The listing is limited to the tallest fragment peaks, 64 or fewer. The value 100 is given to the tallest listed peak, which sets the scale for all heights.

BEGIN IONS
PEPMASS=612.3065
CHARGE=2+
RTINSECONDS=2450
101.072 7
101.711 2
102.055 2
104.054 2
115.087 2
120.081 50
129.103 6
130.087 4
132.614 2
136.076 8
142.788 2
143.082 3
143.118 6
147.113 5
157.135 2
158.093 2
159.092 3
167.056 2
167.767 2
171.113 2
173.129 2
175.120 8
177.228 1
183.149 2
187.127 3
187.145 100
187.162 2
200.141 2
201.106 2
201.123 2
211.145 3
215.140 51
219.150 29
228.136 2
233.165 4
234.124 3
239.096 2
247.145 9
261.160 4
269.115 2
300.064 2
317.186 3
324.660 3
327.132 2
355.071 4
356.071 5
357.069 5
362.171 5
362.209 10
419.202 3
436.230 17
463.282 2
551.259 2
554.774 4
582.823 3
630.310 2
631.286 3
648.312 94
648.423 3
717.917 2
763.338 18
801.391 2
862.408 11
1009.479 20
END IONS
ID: TLFVDPDNFR
Conf.: secure, 99%
Could also be: nothing close
PTMs: none | Precursor error: +0.2 ppm | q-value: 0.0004 | From protein: Hemoglobin subunit beta-1 (HBB1, C0H824) | Position in protein: 163-172 | Organism: Salmo salar | Observed mass: 1222.598 Da | Cleavage: one end was not made by the enzyme | Order not fixed by the main ion series: T1-L2, N8-F9
Fragment annotation: y1 (175.120); y3 (436.230); y4 (551.259); y5 (648.312); y5(2+) (324.660); y6 (763.338); y7 (862.408); y8 (1009.479); b2 (215.140); b3 (362.209); y1-NH3 (158.093); y3-NH3 (419.202); y5-NH3 (631.286); a2 (187.145); int. FV-CO (219.150); int. LF-CO (233.165); int. FV (247.145); int. LF (261.160); int. PDN (327.132); int. FVD (362.171); imm(F) (120.081)

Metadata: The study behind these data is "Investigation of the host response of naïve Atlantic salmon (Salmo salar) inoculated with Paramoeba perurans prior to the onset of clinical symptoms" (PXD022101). The sample material stems from Salmo salar. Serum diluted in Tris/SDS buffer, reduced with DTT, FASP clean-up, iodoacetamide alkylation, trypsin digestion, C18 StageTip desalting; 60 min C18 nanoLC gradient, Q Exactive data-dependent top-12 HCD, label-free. The sample: material: blood serum. Proteins were subjected to digestion with trypsin. Note that the data were acquired on Q Exactive with HCD fragmentation.